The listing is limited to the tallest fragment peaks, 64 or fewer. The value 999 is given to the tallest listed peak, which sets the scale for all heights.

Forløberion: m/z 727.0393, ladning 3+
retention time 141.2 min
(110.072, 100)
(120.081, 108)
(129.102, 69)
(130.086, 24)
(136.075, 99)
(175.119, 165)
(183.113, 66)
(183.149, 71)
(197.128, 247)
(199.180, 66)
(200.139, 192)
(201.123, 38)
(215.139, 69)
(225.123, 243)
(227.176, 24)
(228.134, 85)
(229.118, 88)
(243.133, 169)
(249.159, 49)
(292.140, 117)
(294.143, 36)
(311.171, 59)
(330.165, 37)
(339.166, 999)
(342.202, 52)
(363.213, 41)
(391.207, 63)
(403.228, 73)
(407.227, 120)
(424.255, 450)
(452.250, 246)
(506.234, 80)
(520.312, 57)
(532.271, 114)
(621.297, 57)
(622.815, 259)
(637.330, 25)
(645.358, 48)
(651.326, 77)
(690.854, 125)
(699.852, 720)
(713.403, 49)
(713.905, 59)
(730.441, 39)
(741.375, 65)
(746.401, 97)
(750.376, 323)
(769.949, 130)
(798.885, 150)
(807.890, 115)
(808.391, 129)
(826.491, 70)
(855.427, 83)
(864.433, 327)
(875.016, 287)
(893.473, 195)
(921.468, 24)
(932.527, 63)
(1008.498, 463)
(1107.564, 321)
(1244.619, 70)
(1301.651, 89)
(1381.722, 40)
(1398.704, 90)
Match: [Gln->pyro-Glu]-QINIIDTPGHVDFTIEVER
How sure: 90%
Not ruled out: [Gln->pyro-Glu]-QINLIDTPGHVDFTIEVER (prob. 10%)
PTMs: cyclisation to pyroglutamate on the N-terminus
Explained intensity: 84%
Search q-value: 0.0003
Observed mass: 2178.096 Da
Stretches of unproven order: Q1-I2, V17-E18
Interpreted peaks for the leading candidate: immonium H 110.072, immonium F 120.081, y1 175.119, a2 197.128, II-CO internal 199.180, IN-CO internal 200.139, ID-CO internal 201.123, TI internal 215.139, b2 225.123, II internal 227.176, IN internal 228.134, ID internal 229.118, IE internal 243.133, PGH internal 292.140, a3 311.171, IDT internal 330.165, b3 339.166, IID internal 342.202, PGHV internal 391.207, y3 403.228, a4 424.255, b4 452.250, PGHVD internal 506.234, y4 532.271, y10++ 622.815, y5 645.358, y11++ 651.326, y12-H2O++ 690.854, y12++ 699.852, y13-H2O++ 741.375, y6 746.401, y13++ 750.376, y14-H2O++ 798.885, y14++ 807.890, y14++ iso1 808.391, y15-H2O++ 855.427, y15++ 864.433, y7 893.473, y8 1008.498, y9 1107.564, y10 1244.619, y11 1301.651, y12 1398.704

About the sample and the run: Recorded for this sample: organism: microbial mat metagenome (Epsilon- and Gammaproteobacteria); material: filamentous microbial biofilm; setting: shallow-water marine gas vent, about 3 m depth; extract: total protein, Laemmli buffer and urea, in-gel trypsin digest; method: label-free nanoLC-MS/MS, C18, Q Exactive HF, data-dependent acquisition. Proteolysis: trypsin.